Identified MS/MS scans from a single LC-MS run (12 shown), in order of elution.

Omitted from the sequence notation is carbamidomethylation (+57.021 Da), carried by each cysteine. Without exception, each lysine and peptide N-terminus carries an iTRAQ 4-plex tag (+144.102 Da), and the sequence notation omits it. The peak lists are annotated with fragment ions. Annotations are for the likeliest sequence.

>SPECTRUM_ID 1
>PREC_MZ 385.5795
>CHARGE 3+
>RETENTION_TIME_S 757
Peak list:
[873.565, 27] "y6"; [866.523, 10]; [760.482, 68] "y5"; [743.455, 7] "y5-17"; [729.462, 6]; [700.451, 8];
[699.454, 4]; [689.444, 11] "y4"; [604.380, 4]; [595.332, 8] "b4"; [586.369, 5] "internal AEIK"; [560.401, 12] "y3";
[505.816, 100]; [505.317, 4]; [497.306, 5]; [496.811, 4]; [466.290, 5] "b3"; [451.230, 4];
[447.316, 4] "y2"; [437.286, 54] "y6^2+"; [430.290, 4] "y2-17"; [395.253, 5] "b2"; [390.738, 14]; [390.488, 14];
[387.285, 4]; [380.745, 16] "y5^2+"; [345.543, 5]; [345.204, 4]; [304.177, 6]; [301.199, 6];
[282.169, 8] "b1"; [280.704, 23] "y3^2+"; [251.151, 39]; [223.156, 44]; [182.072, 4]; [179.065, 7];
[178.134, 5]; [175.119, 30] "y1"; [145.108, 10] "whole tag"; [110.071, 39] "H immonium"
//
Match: HLAEIKR (confidence 99%)
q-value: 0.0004

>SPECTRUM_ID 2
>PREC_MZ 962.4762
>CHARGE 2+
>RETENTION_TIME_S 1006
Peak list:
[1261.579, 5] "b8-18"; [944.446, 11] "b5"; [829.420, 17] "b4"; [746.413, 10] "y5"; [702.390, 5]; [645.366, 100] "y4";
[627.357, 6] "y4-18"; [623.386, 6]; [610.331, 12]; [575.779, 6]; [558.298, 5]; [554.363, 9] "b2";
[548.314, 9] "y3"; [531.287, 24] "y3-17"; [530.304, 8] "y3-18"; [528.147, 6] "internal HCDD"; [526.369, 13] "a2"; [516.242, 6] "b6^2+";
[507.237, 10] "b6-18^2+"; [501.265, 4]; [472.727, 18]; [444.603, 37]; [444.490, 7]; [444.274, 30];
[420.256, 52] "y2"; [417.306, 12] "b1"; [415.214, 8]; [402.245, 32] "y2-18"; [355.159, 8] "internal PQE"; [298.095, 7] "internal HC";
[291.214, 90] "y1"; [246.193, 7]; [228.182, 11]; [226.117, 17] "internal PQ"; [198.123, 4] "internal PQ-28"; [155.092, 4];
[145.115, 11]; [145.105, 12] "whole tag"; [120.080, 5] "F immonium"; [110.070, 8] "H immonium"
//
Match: KHCDDSFTPQEK (confidence 99%)
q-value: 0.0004

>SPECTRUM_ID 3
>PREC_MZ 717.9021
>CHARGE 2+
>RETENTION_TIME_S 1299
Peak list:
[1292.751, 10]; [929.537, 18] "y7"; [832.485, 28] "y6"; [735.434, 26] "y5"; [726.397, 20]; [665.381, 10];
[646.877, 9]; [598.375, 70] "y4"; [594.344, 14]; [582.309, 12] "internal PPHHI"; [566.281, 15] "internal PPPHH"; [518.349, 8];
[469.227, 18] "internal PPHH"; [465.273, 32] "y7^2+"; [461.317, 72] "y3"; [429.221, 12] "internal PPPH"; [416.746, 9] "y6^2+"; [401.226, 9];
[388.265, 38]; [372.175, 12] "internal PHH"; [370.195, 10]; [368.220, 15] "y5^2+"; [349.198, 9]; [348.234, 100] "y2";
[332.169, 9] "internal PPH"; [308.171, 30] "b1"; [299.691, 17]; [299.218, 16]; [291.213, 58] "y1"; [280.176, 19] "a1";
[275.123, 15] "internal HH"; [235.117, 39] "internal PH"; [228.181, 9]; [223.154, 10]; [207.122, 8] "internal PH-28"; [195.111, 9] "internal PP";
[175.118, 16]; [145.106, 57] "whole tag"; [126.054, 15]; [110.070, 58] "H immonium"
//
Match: YTPPPHHIGK (confidence 99%)
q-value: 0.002

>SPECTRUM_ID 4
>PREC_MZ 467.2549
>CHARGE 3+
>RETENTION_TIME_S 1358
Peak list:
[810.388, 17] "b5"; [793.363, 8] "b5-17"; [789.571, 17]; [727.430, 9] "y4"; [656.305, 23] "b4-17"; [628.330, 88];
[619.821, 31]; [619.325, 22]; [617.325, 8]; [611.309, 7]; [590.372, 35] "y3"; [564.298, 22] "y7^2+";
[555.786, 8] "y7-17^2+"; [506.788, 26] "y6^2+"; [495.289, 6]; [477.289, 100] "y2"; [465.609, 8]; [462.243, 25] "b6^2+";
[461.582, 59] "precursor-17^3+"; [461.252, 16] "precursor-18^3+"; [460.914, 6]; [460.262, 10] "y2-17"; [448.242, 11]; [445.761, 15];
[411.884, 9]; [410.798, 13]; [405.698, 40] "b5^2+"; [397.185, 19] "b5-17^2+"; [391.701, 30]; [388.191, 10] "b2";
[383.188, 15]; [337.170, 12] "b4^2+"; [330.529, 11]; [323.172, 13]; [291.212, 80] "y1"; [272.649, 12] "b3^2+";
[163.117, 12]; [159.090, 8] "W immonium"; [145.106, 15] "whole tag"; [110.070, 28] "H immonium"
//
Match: QDREHLWK (confidence 90%)
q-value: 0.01

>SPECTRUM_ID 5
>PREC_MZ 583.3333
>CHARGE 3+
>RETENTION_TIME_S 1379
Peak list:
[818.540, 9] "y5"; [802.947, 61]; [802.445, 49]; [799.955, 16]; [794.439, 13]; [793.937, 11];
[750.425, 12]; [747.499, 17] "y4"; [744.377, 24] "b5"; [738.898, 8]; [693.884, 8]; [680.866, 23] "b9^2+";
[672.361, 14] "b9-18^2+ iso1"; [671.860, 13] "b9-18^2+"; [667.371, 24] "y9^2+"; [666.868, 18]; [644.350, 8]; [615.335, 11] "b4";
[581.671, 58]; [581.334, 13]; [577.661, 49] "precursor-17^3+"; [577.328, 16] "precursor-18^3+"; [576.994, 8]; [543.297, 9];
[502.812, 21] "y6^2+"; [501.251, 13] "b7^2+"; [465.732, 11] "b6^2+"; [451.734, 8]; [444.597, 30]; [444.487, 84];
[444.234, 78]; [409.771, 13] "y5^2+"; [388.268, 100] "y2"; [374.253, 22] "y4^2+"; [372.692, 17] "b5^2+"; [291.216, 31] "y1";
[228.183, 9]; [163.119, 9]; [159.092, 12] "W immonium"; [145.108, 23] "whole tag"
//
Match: NRAEEWASKPK (confidence 99%)
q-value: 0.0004

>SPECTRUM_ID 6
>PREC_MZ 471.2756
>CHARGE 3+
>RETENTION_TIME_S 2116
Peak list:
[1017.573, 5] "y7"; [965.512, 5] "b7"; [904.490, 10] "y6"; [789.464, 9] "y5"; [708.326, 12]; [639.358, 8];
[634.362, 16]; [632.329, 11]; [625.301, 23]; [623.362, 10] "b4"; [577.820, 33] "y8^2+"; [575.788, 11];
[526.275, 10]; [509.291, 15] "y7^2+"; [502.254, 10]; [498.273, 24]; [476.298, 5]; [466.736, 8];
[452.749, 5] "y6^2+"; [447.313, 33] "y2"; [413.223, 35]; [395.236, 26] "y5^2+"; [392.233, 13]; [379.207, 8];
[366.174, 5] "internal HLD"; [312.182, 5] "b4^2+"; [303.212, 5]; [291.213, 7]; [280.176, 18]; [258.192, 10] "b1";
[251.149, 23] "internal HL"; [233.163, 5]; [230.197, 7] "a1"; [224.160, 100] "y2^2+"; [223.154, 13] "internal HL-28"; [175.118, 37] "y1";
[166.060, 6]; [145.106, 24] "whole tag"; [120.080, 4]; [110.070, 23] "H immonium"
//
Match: IHLDNLDKR (confidence 99%)
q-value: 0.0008

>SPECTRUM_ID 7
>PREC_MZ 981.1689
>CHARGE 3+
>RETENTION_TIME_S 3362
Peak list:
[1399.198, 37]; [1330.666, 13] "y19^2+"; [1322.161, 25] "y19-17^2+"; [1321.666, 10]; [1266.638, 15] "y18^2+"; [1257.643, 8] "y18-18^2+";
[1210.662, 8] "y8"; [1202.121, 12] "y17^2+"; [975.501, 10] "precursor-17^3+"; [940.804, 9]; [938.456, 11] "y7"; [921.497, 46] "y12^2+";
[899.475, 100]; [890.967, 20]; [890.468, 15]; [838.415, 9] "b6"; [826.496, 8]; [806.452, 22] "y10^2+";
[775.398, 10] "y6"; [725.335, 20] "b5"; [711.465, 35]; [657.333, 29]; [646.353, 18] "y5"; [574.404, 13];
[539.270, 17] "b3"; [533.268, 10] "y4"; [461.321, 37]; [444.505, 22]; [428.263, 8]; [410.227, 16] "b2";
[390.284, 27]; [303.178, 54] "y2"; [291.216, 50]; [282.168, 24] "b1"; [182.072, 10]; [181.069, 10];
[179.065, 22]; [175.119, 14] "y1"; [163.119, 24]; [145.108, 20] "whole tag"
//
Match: HQEGEIFDTEKEKYEITEQR (confidence 99%)
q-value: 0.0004

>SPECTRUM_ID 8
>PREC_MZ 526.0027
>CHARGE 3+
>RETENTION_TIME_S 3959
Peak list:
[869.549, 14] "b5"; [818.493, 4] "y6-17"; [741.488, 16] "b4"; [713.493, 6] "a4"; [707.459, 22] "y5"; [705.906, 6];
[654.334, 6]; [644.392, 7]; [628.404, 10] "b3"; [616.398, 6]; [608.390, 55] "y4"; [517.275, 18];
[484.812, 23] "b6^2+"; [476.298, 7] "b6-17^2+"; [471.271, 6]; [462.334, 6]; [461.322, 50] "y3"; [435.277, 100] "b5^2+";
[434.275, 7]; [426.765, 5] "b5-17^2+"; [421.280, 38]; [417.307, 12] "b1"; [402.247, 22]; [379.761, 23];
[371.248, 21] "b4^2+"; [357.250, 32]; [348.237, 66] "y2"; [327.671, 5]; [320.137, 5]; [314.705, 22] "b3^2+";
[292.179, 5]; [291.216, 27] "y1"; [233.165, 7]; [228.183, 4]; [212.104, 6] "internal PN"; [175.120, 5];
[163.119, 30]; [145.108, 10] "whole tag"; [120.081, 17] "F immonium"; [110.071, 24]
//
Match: KPNLQVFLGK (confidence 99%)
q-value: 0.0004

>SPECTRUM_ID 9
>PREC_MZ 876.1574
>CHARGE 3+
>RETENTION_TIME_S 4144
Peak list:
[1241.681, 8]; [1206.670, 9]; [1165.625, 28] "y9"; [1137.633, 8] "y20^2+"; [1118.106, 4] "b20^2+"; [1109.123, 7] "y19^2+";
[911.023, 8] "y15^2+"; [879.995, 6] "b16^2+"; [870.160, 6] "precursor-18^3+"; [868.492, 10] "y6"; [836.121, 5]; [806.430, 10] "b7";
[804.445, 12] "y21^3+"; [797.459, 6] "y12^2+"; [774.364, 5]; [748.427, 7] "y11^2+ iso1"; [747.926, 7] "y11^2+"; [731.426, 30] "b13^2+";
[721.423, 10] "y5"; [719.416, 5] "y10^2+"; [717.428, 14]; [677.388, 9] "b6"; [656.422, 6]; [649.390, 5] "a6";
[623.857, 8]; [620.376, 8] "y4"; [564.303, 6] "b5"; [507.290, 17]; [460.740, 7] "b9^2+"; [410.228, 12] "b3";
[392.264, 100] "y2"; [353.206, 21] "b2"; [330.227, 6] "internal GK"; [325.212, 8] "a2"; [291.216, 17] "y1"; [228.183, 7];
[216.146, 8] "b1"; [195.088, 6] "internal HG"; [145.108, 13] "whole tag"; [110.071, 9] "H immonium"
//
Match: AHGPGLEGGLVGKPAEFTIDTK (confidence 99%)
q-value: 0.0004

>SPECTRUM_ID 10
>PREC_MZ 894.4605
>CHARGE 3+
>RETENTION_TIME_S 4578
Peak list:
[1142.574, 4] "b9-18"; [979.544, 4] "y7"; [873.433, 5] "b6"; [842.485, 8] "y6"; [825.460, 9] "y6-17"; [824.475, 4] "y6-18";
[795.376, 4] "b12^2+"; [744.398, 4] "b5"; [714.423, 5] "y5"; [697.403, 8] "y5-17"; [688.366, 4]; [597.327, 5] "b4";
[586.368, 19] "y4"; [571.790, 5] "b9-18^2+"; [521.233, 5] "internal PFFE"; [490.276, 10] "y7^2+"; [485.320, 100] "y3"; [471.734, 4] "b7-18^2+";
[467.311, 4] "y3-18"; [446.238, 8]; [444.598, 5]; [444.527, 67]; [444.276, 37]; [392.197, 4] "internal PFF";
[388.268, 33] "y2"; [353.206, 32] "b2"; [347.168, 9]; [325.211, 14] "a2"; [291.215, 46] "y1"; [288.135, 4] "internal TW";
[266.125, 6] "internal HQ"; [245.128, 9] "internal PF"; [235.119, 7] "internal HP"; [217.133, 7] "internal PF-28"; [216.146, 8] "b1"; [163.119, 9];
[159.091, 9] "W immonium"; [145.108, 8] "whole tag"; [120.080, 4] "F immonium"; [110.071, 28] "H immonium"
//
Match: AHPFFESVTWENLHQQTPPK (confidence 99%)
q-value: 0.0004

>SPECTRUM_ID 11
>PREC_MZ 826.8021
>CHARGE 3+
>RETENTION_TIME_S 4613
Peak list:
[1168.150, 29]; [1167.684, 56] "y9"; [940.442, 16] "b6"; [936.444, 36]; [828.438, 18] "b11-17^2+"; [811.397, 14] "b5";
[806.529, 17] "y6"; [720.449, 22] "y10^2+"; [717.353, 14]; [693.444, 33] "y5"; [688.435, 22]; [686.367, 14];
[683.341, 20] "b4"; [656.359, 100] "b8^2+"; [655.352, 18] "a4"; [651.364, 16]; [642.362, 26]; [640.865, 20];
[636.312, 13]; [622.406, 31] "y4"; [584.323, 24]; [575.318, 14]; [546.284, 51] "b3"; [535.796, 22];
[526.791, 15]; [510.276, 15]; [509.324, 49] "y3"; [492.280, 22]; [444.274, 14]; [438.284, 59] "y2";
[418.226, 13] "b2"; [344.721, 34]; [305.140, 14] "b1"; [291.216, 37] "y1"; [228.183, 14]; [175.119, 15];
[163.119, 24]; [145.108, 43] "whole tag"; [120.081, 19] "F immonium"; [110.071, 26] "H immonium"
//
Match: CLQHQEVKPYTLALAFK (confidence 99%)
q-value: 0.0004

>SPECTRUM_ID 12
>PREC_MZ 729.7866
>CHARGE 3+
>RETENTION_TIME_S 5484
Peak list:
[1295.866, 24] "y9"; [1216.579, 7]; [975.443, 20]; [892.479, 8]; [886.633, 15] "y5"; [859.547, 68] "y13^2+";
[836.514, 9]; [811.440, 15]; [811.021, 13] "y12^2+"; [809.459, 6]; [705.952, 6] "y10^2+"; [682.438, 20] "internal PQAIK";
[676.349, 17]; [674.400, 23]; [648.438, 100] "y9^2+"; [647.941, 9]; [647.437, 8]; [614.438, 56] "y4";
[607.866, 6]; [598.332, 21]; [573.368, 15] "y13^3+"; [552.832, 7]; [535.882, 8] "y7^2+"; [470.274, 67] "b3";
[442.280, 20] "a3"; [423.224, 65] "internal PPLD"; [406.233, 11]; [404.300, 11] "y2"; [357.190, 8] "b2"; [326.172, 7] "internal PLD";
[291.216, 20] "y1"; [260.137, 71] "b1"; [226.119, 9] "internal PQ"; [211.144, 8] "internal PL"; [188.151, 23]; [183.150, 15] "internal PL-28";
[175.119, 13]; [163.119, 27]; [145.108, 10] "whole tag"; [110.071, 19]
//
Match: DPLPPLDPQAIKPILK (confidence 99%)
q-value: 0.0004

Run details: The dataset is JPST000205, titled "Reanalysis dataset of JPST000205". The sample originates from Homo sapiens. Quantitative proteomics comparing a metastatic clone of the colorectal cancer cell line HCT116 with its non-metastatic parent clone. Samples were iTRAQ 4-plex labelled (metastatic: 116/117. Recorded for this sample: strain: HCT116; material: cells; health: colorectal cancer; itraq mix: metastatic clone (116, 117) vs non-metastatic parent clone (114, 115). Protease: trypsin. Acquisition instrument: LTQ Orbitrap Velos.